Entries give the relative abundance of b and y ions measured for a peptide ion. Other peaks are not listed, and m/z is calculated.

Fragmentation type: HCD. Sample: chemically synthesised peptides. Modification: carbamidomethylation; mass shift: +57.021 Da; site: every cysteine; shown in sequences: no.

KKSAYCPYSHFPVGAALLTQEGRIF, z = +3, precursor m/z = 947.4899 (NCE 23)
```text
129.102 ... 15.78% b2++
257.197 ... 10.53% b2+
492.293 ... 10.53% y4+
611.787 ... 15.78% b10++
621.336 ... 5.26% y5+
685.322 ... 100.00% b11++
733.848 ... 5.26% b12++
736.417 ... 31.57% y14++
738.360 ... 10.53% b6+
749.394 ... 10.53% y6+
783.382 ... 31.57% b13++
809.951 ... 10.53% y15++
811.893 ... 5.26% b14++
847.411 ... 15.78% b15++
850.442 ... 31.57% y7+
882.930 ... 26.32% b16++
939.472 ... 36.84% b17++
963.526 ... 21.06% y8+
996.014 ... 21.06% b18++
1046.538 ... 10.53% b19++
1052.055 ... 10.53% y19++
1076.610 ... 15.78% y9+
1147.647 ... 10.53% y10+
1275.706 ... 15.78% y12+
1292.636 ... 5.26% y23++
1369.636 ... 10.53% b11+
1471.827 ... 15.78% y14+
```

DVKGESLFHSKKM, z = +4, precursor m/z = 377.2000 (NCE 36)
```text
150.058 ... 50.00% y1+
215.103 ... 8.00% b2+
247.144 ... 2.00% y4++
265.134 ... 2.00% b5++
278.153 ... 43.99% y2+
297.502 ... 4.00% y7+++
315.673 ... 66.02% y5++
326.513 ... 1.00% y8+++
343.198 ... 2.00% b3+
389.207 ... 100.00% y6++
400.219 ... 10.00% b4+
406.248 ... 11.00% y3+
431.232 ... 16.00% y11+++
445.749 ... 26.00% y7++
489.265 ... 25.00% y8++
493.280 ... 37.01% y4+
529.262 ... 6.00% b5+
553.787 ... 2.00% y9++
582.298 ... 17.00% y10++
616.294 ... 3.00% b6+
630.339 ... 25.00% y5+
777.408 ... 10.00% y6+
890.492 ... 1.00% y7+
977.524 ... 2.00% y8+
```

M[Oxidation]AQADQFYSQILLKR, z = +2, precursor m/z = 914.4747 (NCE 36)
```text
175.119 ... 60.99% y1+
219.080 ... 36.01% b2+
303.214 ... 29.00% y2+
347.138 ... 77.98% b3+
416.298 ... 35.01% y3+
418.175 ... 15.00% b4+
510.814 ... 2.00% y8++
529.382 ... 40.99% y4+
533.202 ... 13.00% b5+
584.348 ... 3.00% y9++
642.466 ... 21.00% y5+
648.377 ... 2.00% y10++
661.261 ... 4.00% b6+
705.891 ... 1.00% y11++
741.409 ... 3.00% y12++
770.525 ... 22.00% y6+
805.438 ... 3.00% y13++
808.329 ... 4.00% b7+
857.557 ... 81.98% y7+
1020.620 ... 100.00% y8+
1167.688 ... 75.00% y9+
1295.747 ... 56.98% y10+
1410.774 ... 52.98% y11+
1481.811 ... 47.00% y12+
1609.870 ... 5.00% y13+
```

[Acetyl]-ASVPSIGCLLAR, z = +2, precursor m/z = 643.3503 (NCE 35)
```text
175.119 ... 5.00% y1+
201.087 ... 12.00% b2+
246.156 ... 3.00% y2+
300.155 ... 5.00% b3+
359.240 ... 2.00% y3+
472.324 ... 2.00% y4+
493.776 ... 24.00% y9++
632.355 ... 4.00% y5+
689.376 ... 25.00% y6+
802.460 ... 11.00% y7+
889.492 ... 16.00% y8+
986.545 ... 100.00% y9+
```

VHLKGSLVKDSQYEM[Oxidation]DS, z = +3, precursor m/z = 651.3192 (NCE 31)
```text
106.050 ... 24.00% y1+
221.077 ... 64.99% y2+
237.135 ... 100.00% b2+
350.219 ... 52.98% b3+
368.112 ... 38.99% y3+
368.229 ... 4.00% b7++
417.763 ... 4.00% b8++
478.314 ... 6.00% b4+
481.811 ... 8.00% b9++
497.155 ... 6.00% y4+
535.335 ... 3.00% b5+
539.324 ... 10.00% b10++
582.840 ... 9.00% b11++
622.367 ... 5.00% b6+
646.870 ... 34.01% b12++
660.218 ... 3.00% y5+
728.401 ... 33.01% b13++
735.451 ... 17.00% b7+
792.923 ... 40.99% b14++
834.520 ... 30.00% b8+
866.440 ... 13.00% b15++
923.954 ... 8.00% b16++
962.615 ... 3.00% b9+
1077.641 ... 3.00% b10+
1118.431 ... 2.00% y9+
1292.732 ... 1.00% b12+
```

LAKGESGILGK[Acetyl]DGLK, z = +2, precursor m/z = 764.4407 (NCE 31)
```text
147.113 ... 11.00% y1+
185.128 ... 5.00% b2+
260.197 ... 2.00% y2+
313.223 ... 5.00% b3+
317.218 ... 24.00% y3+
370.245 ... 10.00% b4+
432.245 ... 14.00% y4+
499.287 ... 12.00% b5+
586.320 ... 5.00% b6+
602.351 ... 6.00% y5+
643.341 ... 6.00% b7+
659.372 ... 37.01% y6+
672.380 ... 100.00% y13++
707.899 ... 27.00% y14++
756.425 ... 11.00% b8+
772.456 ... 37.99% y7+
869.509 ... 6.00% b9+
885.540 ... 8.00% y8+
926.531 ... 2.00% b10+
942.562 ... 25.00% y9+
1029.594 ... 37.99% y10+
1096.636 ... 3.00% b11+
1158.636 ... 16.00% y11+
1211.663 ... 7.00% b12+
1215.658 ... 79.00% y12+
1268.684 ... 3.00% b13+
1343.753 ... 9.00% y13+
1381.769 ... 3.00% b14+
1414.790 ... 1.00% y14+
```

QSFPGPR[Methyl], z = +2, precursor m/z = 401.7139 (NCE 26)
```text
189.135 ... 4.00% y1+
216.098 ... 8.00% b2+
220.634 ... 58.01% y4++
286.187 ... 5.00% y2+
294.169 ... 5.00% y5++
343.209 ... 22.00% y3+
363.166 ... 5.00% b3+
440.262 ... 100.00% y4+
587.330 ... 28.00% y5+
674.362 ... 11.00% y6+
```

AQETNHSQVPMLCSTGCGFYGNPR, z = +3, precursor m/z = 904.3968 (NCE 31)
```text
175.119 ... 9.00% y1+
200.103 ... 10.00% b2+
272.172 ... 36.01% y2+
329.146 ... 2.00% b3+
386.215 ... 8.00% y3+
443.236 ... 28.00% y4+
448.696 ... 4.00% b8++
485.714 ... 2.00% y8++
498.231 ... 9.00% b9++
544.236 ... 2.00% b5+
546.757 ... 24.00% b10++
606.299 ... 40.99% y5+
612.277 ... 7.00% b11++
668.819 ... 5.00% b12++
681.295 ... 11.00% b6+
688.280 ... 2.00% y12++
748.835 ... 3.00% b13++
753.368 ... 17.00% y6+
768.327 ... 11.00% b7+
792.351 ... 2.00% b14++
810.389 ... 49.00% y7+
858.868 ... 11.00% y15++
896.386 ... 43.99% b8+
970.420 ... 29.00% y8+
972.432 ... 3.00% y17++
995.454 ... 100.00% b9+
1027.441 ... 68.02% y9+
1092.507 ... 2.00% b10+
1128.489 ... 34.01% y10+
1215.521 ... 56.01% y11+
1223.547 ... 18.01% b11+
1336.631 ... 10.00% b12+
1375.552 ... 42.99% y12+
1488.636 ... 14.00% y13+
1496.662 ... 2.00% b13+
1619.676 ... 5.00% y14+
1716.729 ... 9.00% y15+
```

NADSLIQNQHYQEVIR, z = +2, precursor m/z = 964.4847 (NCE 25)
```text
175.119 ... 28.00% y1+
186.087 ... 10.00% b2+
288.203 ... 10.00% y2+
301.114 ... 5.00% b3+
387.271 ... 13.00% y3+
388.146 ... 20.00% b4+
501.230 ... 32.01% b5+
516.314 ... 14.00% y4+
614.314 ... 25.00% b6+
644.373 ... 26.00% y5+
657.831 ... 18.99% y10++
714.373 ... 42.99% y11++
742.373 ... 12.00% b7+
770.915 ... 26.00% y12++
807.436 ... 41.99% y6+
814.431 ... 100.00% y13++
856.416 ... 8.00% b8+
871.945 ... 42.99% y14++
907.463 ... 21.00% y15++
944.495 ... 50.98% y7+
984.474 ... 12.00% b9+
1072.553 ... 28.00% y8+
1121.533 ... 18.99% b10+
1186.596 ... 60.99% y9+
1284.597 ... 18.99% b11+
1314.655 ... 97.02% y10+
1412.655 ... 9.00% b12+
1427.739 ... 37.01% y11+
1540.823 ... 8.00% y12+
1541.698 ... 10.00% b13+
1640.766 ... 10.00% b14+
1753.850 ... 15.00% b15+
```

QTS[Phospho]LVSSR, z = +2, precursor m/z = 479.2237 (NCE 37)
```text
175.119 ... 100.00% y1+
230.114 ... 32.01% b2+
262.151 ... 87.99% y2+
349.183 ... 30.00% y3+
448.251 ... 6.00% y4+
728.334 ... 9.00% y6+
```